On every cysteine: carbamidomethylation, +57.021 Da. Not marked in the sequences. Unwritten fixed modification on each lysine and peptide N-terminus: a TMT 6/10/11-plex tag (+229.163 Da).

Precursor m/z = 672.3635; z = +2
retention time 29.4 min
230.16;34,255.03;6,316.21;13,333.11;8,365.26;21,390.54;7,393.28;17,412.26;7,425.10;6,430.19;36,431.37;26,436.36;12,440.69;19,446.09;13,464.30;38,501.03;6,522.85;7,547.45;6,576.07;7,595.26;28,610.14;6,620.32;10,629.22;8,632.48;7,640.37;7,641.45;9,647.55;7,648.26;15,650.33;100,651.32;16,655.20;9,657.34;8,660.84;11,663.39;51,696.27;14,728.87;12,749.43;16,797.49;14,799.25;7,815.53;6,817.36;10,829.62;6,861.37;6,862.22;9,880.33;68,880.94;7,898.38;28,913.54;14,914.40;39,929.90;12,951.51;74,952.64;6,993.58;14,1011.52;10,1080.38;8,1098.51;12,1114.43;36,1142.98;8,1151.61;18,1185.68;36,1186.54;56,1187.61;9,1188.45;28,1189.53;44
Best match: YAMTTTLSAR - confident
PTMs: only the fixed ones
Molecular formula: C55[13C]4H99N14[15N]O18S
Calculated monoisotopic mass: 1342.7118 Da
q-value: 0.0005
Protein: MYG1 exonuclease (Myg1, Q9JK81)
Organism: Mus musculus
Measured neutral mass: 1342.712 Da
Order taken from the database: A9-R10
Fragment matches: 333.11 y3 | 365.26 a1 | 393.28 b1 | 436.36 a2 | 440.69 y8++ | 446.09 y4 or b2-H2O | 464.30 b2 | 547.45 y5 | 595.26 b3 | 648.26 y6 | 663.39 parent-H2O++ | 696.27 b4 | 749.43 y7 | 797.49 b5 | 880.33 y8 | 898.38 b6 | 951.51 y9 | 952.64 y9 isotope | 993.58 b7-H2O | 1011.52 b7 | 1098.51 b8 | 1151.61 b9-H2O

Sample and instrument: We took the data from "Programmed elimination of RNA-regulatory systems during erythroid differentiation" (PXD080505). The study covers Homo sapiens and Mus musculus. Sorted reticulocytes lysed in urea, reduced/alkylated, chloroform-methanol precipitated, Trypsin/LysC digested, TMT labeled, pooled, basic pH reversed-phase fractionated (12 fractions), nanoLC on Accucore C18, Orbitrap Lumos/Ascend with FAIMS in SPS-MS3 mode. The sample: material: sorted blood reticulocytes; method: TMT multiplexed, SPS-MS3 with FAIMS; fraction: BPRP fraction 11. Proteolysis: trypsin. The spectra were recorded with CID fragmentation. Fragments were measured at unit resolution, so match them within 0.5 m/z.